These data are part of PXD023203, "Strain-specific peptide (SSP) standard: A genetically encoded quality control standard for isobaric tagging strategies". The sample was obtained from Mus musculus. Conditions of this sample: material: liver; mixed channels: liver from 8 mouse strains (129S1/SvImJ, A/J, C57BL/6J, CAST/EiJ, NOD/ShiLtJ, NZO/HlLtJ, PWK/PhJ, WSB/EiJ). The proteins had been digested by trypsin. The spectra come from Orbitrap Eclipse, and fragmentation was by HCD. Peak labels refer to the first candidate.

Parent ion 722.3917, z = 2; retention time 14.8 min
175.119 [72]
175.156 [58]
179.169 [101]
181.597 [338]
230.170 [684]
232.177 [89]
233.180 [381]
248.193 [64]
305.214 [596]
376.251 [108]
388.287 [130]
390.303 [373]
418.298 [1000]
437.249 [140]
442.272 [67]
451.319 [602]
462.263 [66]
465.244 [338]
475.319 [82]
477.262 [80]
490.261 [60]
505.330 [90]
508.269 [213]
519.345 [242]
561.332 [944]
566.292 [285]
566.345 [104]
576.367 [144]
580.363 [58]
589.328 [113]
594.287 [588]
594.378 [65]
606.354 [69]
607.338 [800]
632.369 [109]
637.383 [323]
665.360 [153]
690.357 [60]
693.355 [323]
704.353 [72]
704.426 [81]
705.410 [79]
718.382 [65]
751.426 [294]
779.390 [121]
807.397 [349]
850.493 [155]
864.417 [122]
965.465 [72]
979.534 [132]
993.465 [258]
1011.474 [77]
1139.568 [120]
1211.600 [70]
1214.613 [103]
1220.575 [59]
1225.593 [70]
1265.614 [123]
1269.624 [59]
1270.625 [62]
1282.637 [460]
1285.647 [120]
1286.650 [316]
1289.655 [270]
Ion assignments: 451.319 is y1+ +K(+304.21); 580.363 is y2+ +E; 637.383 is y3+ +G; 751.426 is y4+ +N; 850.493 is y5+ +V; 979.534 is y6+ +E; 465.244 is b1+ +(+304.21)-C(+57.02); 594.287 is b2+ +E; 693.355 is b3+ +V; 807.397 is b4+ +N; 864.417 is b5+ +G; 993.465 is b6+ +E; 437.249 is a1+; 566.292 is a2+; 665.360 is a3+; 965.465 is a6+; 305.214 is intact tag
First choice: (+304.21)-C(+57.02)EVNGEK(+304.21) - near certain, 99%
Modifications: a TMTpro tag on the N-terminus, carbamidomethylation on C1 and a TMTpro tag on K7
Precursor mass error: +0.3 ppm
Share of listed intensity explained: 35%
Cleavages seen: 6 of 6
Protein match: Glutathione peroxidase 1 (Gpx1, P11352)
Taxon: Mus musculus
Precursor neutral mass: 1442.769 Da
Residues whose order the peaks leave open: none